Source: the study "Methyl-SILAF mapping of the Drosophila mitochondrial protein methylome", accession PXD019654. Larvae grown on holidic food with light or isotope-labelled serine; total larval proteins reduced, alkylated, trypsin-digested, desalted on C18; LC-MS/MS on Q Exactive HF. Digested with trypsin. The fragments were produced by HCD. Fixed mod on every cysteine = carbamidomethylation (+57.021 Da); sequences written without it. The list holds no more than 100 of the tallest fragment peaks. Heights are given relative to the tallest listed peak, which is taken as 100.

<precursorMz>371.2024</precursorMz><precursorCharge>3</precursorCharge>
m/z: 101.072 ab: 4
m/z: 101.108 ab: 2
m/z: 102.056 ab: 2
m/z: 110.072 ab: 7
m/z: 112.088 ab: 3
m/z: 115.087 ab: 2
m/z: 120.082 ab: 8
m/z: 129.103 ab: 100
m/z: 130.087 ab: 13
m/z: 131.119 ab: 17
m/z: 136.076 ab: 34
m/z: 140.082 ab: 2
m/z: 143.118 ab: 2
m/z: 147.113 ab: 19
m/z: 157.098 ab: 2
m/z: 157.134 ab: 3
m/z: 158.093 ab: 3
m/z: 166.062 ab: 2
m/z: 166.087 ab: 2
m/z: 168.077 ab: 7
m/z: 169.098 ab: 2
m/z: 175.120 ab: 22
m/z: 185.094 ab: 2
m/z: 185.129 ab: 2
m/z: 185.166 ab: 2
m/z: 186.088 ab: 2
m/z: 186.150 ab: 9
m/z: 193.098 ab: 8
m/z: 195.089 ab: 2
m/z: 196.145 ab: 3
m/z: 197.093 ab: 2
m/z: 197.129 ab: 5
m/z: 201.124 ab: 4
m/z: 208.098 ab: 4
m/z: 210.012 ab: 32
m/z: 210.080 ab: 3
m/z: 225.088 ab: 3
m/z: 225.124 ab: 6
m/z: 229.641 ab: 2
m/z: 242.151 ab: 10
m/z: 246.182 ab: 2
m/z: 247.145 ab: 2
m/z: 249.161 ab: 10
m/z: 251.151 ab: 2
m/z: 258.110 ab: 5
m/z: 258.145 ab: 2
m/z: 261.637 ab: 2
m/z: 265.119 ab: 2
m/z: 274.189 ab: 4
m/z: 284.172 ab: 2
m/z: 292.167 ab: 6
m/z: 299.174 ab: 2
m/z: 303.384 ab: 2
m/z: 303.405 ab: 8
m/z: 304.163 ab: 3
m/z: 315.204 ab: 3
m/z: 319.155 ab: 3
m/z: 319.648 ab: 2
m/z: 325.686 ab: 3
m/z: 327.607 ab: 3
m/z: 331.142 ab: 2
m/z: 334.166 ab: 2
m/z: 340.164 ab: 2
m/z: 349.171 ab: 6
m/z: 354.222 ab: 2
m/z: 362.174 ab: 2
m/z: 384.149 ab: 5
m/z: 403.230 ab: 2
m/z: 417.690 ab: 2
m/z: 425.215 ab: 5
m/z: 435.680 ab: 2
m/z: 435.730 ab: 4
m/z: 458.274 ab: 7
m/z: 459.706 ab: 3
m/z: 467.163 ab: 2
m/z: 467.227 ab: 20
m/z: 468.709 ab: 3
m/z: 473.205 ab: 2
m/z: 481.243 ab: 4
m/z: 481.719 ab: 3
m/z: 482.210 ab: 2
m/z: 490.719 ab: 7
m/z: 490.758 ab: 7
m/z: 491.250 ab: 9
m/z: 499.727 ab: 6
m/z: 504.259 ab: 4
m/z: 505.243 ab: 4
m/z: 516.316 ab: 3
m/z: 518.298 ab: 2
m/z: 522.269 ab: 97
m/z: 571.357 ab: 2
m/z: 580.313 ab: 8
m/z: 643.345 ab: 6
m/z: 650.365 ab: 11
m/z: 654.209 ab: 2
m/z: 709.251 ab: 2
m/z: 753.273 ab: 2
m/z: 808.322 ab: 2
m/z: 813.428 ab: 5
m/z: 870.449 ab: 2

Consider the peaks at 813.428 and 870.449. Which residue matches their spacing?
The gap equals 57.021 and corresponds to glycine (G), which has a residue mass of 57.021.

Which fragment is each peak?
y1 +R = 175.120 | y3 +SY = 425.215 | y4 +P = 522.269 | y4^2 = 261.637 | y5 +K = 650.365 | y5^2 = 325.686 | y6 +Y = 813.428 | y7 +G = 870.449 | y7^2 = 435.730 | b2 +IQ = 242.151 | b3 +G = 299.174 | y1-NH3 = 158.093 | y4-H2O = 504.259 | y4-NH3 = 505.243 | y8-H2O^2 = 490.758 | y8-NH3^2 = 491.250 | b2-NH3 = 225.124 | immonium Q = 101.072 | immonium K = 101.108 | immonium R-NH3 = 112.088 | immonium Y = 136.076

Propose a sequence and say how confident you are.
1. IQGYKPSYR 99%

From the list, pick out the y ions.
y1, y3, y4, y5, y6 and y7.

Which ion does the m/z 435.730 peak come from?
mz=435.730; ion=y7^2; description=the last 7 residues (GYKPSYR), charge 2+